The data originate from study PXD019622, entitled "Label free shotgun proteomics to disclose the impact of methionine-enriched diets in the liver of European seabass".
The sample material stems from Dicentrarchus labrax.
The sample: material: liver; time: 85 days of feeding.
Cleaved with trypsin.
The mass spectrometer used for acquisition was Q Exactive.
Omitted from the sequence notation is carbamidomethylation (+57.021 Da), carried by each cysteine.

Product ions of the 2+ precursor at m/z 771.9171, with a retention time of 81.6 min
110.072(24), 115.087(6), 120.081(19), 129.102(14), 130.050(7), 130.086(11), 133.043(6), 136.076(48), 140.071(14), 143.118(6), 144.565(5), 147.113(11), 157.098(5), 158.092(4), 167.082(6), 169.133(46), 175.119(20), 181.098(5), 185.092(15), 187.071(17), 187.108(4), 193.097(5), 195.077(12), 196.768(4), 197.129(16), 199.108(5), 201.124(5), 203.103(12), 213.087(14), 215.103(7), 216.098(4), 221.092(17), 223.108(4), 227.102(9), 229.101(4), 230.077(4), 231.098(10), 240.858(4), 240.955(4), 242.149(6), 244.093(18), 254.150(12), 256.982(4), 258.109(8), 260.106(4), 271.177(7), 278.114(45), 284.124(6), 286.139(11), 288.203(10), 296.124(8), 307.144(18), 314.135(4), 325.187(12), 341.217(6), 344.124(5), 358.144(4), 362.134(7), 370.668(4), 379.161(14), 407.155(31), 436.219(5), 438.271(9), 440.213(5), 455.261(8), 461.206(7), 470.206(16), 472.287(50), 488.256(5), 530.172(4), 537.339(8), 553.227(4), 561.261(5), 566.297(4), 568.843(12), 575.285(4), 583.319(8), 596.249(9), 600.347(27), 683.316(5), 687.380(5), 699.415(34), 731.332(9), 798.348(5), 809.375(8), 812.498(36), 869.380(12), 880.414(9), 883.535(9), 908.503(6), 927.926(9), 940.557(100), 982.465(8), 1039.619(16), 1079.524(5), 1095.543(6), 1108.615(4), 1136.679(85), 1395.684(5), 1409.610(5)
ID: YGGEPVGALVQPSLR - 99%
Chemical formula: C69H111N19O21; Mass error: -0.4 ppm; Intensity explained: 65%; Bond coverage: 12 of 14; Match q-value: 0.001; Protein match: Glycogen debranching enzyme (agla, A0A8C4DB78); Location: 604-618; Species: Dicentrarchus labrax; Observed mass: 1541.820 Da; Order not fixed by the main ion series: Y1-G2, P12-S13
Fragment annotation:
- y1, 175.119
- y2, 288.203
- y4, 472.287
- y5, 600.347
- y6, 699.415
- y7, 812.498
- y8, 883.535
- y9, 940.557
- y10, 1039.619
- y11, 1136.679
- y11 2+, 568.843
- b2, 221.092
- b3, 278.114
- b4, 407.155
- b8, 731.332
- y1-NH3, 158.092
- y2-NH3, 271.177
- y4-NH3, 455.261
- y5-NH3, 583.319
- b3-H2O, 260.106
- a2, 193.097
- a4, 379.161
- internal VG-CO, 129.102
- internal VG, 157.098
- internal PS-H2O, 167.082
- internal PV-CO, 169.133
- internal PS, 185.092
- internal GE, 187.071
- internal PV, 197.129
- internal EP-CO, 199.108
- internal SL, 201.124
- internal EP, 227.102
- internal GAL, 242.149
- internal GGE, 244.093
- internal PVG, 254.150
- internal GEP, 284.124
- internal VQP, 325.187
- internal LVQ, 341.217
- internal LVQP, 438.271
- internal PVGALV, 537.339
- imm Y, 136.076